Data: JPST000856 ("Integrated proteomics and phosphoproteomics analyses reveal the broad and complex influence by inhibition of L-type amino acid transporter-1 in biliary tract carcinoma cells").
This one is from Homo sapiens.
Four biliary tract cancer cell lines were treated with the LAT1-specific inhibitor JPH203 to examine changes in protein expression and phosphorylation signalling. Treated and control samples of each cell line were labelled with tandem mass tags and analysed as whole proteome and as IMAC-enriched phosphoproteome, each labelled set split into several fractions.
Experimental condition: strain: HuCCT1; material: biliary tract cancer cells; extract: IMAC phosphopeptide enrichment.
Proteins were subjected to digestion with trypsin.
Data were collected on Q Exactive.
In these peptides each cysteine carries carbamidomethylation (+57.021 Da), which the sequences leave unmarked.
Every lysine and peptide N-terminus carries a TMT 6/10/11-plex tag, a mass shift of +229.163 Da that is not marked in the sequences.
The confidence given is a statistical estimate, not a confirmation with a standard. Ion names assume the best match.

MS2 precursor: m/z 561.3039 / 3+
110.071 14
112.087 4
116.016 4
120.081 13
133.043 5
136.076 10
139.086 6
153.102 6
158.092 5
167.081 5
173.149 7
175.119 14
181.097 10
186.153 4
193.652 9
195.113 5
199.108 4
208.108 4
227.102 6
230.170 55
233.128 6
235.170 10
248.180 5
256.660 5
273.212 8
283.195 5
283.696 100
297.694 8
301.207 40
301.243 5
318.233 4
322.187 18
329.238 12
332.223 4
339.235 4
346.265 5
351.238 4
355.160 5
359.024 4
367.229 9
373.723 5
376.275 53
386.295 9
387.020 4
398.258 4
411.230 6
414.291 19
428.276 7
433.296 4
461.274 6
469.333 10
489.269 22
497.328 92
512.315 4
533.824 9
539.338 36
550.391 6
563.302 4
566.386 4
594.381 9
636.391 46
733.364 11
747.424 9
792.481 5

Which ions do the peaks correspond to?
376.275 [y_1+], 539.338 [y_2+], 636.391 [y_3+], 461.274 [y_5++], 110.071 [immonium H], 112.087 [immonium R-NH3], 136.076 [immonium Y], 230.170 [whole tag]

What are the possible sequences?
RHT(+79.97)GERPYK, probability 95%

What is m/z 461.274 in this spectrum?
The peak at m/z 461.274 belongs to y_5++, i.e. the last 5 residues (ERPYK), charge 2+.

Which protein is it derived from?
Zinc finger protein 267 (ZNF267, Q14586), residues 681 to 689.

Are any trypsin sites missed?
Yes, 1: after R1.

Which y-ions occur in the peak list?
y1, y2, y3 and y5.